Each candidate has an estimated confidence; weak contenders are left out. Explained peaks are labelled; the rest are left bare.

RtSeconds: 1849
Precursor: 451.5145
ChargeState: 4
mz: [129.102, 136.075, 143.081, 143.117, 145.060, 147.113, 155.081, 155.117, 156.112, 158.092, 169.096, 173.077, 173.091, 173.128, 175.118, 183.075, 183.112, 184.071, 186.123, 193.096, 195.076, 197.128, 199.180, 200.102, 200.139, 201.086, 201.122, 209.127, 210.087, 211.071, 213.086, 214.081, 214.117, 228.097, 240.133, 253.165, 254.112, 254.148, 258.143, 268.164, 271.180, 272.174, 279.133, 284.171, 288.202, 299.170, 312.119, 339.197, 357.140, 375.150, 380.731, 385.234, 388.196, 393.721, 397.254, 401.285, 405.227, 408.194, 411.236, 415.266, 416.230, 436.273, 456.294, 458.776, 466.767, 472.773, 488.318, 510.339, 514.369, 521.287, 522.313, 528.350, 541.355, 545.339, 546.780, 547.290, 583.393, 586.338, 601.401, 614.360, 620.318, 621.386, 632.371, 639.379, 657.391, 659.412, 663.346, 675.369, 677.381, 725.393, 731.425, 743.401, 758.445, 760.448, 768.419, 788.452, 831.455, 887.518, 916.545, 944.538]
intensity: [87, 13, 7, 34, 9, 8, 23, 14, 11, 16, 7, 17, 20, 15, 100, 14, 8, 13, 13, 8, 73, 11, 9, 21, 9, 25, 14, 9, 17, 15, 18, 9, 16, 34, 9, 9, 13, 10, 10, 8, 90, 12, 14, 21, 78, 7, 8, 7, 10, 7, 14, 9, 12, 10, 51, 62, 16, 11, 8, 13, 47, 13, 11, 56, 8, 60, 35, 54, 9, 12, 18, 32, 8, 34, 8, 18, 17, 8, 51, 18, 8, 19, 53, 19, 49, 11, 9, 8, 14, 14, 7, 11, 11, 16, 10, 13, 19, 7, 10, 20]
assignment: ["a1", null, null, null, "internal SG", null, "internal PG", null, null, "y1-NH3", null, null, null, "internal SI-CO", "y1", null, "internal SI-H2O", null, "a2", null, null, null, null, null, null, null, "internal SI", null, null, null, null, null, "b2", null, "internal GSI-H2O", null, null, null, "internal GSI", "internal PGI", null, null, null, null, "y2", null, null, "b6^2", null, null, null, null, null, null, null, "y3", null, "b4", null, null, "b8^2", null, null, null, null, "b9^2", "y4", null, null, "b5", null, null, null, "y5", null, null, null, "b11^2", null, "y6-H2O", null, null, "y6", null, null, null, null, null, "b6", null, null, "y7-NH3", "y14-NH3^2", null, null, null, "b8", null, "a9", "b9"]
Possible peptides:
  [Carbamidomethyl]-VGGHLRPGIVQSGSIIR (low, 60%)
  VGGH[Carbamidomethyl]LRPGIVQSGSIIR (very low, 10%)
Positional isomers that this scan does not fully resolve.

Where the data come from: Digestion was done with trypsin. The fragmentation method was HCD.